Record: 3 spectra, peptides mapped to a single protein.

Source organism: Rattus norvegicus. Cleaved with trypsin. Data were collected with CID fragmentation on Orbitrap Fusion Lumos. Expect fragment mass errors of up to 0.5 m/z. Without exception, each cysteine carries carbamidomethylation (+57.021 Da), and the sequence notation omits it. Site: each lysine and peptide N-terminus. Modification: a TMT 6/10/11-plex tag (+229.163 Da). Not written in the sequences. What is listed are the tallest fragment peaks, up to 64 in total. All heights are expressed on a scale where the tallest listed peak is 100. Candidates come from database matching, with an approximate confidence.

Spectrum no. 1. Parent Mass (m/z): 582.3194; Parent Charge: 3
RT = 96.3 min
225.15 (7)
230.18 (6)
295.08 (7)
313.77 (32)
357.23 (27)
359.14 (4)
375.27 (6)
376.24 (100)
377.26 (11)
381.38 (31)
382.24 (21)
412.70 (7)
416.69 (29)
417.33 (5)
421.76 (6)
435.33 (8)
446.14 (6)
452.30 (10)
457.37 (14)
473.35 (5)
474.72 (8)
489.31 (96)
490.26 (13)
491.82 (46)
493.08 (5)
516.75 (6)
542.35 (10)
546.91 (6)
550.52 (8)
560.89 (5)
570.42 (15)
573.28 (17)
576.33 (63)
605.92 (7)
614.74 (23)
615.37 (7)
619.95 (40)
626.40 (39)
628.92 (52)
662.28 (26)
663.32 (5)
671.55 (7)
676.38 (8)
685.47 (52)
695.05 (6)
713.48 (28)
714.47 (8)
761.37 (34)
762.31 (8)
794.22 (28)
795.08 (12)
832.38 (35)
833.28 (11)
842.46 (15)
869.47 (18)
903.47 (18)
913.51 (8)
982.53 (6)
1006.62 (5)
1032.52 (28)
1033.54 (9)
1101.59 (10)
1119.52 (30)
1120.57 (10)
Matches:
1. SESEVAAESHLK	99%
Peak identities: y(1) 376.24; y(2) 489.31; precursor-H2O^3+ 576.33; b(10)^2+ 628.92; b(11)^2+ 685.47; b(10)-H2O^2+ 619.95; y(3) 626.40; b(6) 832.38; b(5) 761.37; y(3)^2+ 313.77; b(5)^2+ 381.38; b(9) 1119.52; b(6)^2+ 416.69; b(8) 1032.52; y(4) 713.48; y(4)^2+ 357.23; b(4) 662.28; b(7) 903.47; y(5) 842.46; y(6)^2+ 457.37; y(2) 13C 490.26; b(6) 13C 833.28; y(1) 13C 377.26; b(9) 13C 1120.57; y(8)^2+ 542.35; b(7)^2+ 452.30; b(8) 13C 1033.54; y(4) 13C 714.47; b(11)-H2O^2+ 676.38; b(5) 13C 762.31; y(6) 913.51; b(2) 446.14; y(5)^2+ 421.76; b(8)^2+ 516.75; b(4) 13C 663.32; y(1)-NH3 359.14

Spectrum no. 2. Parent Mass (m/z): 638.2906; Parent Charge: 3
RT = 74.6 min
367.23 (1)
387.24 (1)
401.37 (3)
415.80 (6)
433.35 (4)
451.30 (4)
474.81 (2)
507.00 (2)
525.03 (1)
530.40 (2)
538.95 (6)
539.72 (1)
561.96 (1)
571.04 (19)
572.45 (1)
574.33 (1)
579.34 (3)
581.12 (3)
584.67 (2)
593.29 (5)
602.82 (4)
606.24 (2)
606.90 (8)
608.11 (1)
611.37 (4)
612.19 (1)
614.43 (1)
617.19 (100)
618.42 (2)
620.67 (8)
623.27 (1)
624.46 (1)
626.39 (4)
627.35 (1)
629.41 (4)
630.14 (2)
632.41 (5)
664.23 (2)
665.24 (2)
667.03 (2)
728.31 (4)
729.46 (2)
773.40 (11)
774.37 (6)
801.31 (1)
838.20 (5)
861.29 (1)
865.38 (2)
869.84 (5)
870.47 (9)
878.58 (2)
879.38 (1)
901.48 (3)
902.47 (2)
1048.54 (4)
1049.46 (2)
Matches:
1. HYQDGAFHM[+15.9949]QYDR	99%
Peak identities: y(9)^2+ 571.04; b(4) 773.40; b(5)^2+ 415.80; b(4) 13C 774.37; b(8)^2+ 593.29; b(12)^2+ 869.84; b(6)^2+ 451.30; b(7) 1048.54; y(5) 728.31; y(6)^2+ 433.35; b(6) 901.48; y(6) 865.38; b(7) 13C 1049.46; b(6) 13C 902.47; y(5) 13C 729.46

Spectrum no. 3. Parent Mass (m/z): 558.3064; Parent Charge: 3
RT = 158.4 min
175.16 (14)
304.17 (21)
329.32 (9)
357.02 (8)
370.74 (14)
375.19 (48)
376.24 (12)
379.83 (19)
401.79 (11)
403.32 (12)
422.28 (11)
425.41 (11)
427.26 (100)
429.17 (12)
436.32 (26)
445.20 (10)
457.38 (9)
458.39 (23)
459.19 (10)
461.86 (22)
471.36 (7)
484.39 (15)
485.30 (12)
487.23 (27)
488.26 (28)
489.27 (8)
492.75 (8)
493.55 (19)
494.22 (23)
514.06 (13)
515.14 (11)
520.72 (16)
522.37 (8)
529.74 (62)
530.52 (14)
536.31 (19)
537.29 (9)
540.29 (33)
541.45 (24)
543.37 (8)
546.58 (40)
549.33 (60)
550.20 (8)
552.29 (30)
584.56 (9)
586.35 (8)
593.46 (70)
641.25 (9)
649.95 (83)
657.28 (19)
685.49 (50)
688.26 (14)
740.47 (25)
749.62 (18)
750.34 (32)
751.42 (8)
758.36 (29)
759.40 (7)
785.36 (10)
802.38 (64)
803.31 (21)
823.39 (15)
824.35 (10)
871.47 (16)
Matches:
1. AAVDATINEALAER	99%
Peak identities: b(7)-H2O^2+ 427.26; b(11)^2+ 649.95; b(10)^2+ 593.46; y(7) 802.38; b(12)^2+ 685.49; y(3) 375.19; b(13)^2+ 750.34; precursor-H2O^3+ 552.29; b(6) 758.36; y(4) 488.26; b(7)^2+ 436.32; y(8)^2+ 458.39; y(7) 13C 803.31; y(2) 304.17; b(5) 657.28; b(8)^2+ 493.55; b(7) 871.47; b(8)-H2O^2+ 484.39; y(1) 175.16; y(6) 688.26; y(3) 13C 376.24; y(7)^2+ 401.79; y(7)-NH3 785.36; b(4) 586.35; y(4) 13C 489.27; y(3)-H2O 357.02; b(3) 471.36; b(6) 13C 759.40

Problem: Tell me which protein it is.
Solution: Protein disulfide-isomerase A5 (Pdia5, Q5I0H9).

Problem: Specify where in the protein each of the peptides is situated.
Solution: SESEVAAESHLK (52-63), HYQDGAFHMQYDR (110-122), AAVDATINEALAER (331-344).

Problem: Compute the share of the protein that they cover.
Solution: The peptides cover 39 of the 517 residues, i.e. 8%.